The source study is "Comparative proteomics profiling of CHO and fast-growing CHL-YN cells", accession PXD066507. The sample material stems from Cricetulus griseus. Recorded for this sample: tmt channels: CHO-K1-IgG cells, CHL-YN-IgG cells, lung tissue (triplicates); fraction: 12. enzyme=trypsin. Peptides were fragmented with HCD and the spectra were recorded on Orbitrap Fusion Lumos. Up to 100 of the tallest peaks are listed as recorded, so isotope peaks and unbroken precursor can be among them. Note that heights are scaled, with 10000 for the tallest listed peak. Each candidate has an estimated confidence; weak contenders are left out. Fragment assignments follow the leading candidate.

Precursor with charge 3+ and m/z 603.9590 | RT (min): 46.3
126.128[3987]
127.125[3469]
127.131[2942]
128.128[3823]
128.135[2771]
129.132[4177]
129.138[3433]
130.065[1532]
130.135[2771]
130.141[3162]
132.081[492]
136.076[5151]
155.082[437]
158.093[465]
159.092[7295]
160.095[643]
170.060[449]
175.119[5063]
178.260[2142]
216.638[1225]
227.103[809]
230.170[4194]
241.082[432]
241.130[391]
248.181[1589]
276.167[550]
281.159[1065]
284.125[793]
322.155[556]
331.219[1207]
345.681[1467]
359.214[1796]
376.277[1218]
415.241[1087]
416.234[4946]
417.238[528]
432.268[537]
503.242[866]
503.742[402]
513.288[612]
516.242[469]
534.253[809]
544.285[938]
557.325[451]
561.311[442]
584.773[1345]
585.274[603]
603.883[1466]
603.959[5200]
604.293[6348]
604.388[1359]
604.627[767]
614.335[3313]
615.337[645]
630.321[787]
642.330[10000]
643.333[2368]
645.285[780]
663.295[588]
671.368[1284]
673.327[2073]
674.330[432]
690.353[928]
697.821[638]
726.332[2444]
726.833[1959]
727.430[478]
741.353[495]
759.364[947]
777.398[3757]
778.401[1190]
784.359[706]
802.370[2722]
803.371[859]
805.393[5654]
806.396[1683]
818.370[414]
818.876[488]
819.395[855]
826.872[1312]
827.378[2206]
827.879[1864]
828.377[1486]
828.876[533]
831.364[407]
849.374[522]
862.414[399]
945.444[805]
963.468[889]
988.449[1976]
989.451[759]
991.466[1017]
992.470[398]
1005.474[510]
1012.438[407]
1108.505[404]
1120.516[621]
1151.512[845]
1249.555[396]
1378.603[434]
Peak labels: 175.12 = y(1); 331.22 = y(2); 432.27 = y(3); 216.64 = y(3)++; 561.31 = y(4); 281.16 = y(4)++; 690.35 = y(5); 345.68 = y(5)++; 819.40 = y(6); 1005.47 = y(7); 503.24 = y(7)++; 584.77 = y(8)++; 697.82 = y(10)++; 726.33 = y(11)++; 359.21 = b(1); 416.23 = b(2); 513.29 = b(3); 642.33 = b(4); 805.39 = b(5); 991.47 = b(6); 1120.52 = b(7); 1249.56 = b(8); 1378.60 = b(9); 158.09 = y(1)-NH3; 415.24 = y(3)-NH3; 544.29 = y(4)-NH3; 673.33 = y(5)-NH3; 802.37 = y(6)-NH3; 988.45 = y(7)-NH3; 1151.51 = y(8)-NH3; 614.34 = a(4); 777.40 = a(5); 603.96 = precursor+++; 155.08 = int(GP); 227.10 = int(PE); 284.13 = int(GPE); 516.24 = int(EETR); 136.08 = imm(Y); 159.09 = imm(W); 230.17 = tag ion; 126.13 = reporter; 127.13 = reporter; 127.13 = reporter; 128.13 = reporter; 128.14 = reporter; 129.13 = reporter; 129.14 = reporter; 130.14 = reporter; 130.14 = reporter; 160.10 = imm(W) iso1; 417.24 = b(2) iso1; 503.74 = y(7)++ iso1; 585.27 = y(8)++ iso1; 604.29 = precursor+++ iso1; 604.63 = precursor+++ iso2; 615.34 = a(4) iso1; 643.33 = b(4) iso1; 674.33 = y(5)-NH3 iso1; 726.83 = y(11)++ iso1; 778.40 = a(5) iso1; 803.37 = y(6)-NH3 iso1; 806.40 = b(5) iso1; 989.45 = y(7)-NH3 iso1; 992.47 = b(6) iso1
Interpretation: (tmt)-EGPEYWEEETRR
Est. probability: 0.99
Lower-ranked matches: -
Calculated mass: 1808.8532 Da | Precursor mass error: +1.1 ppm | Explained intensity: 81% | Bonds covered: 11 of 11 | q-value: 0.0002 | Observed mass: 1808.855 Da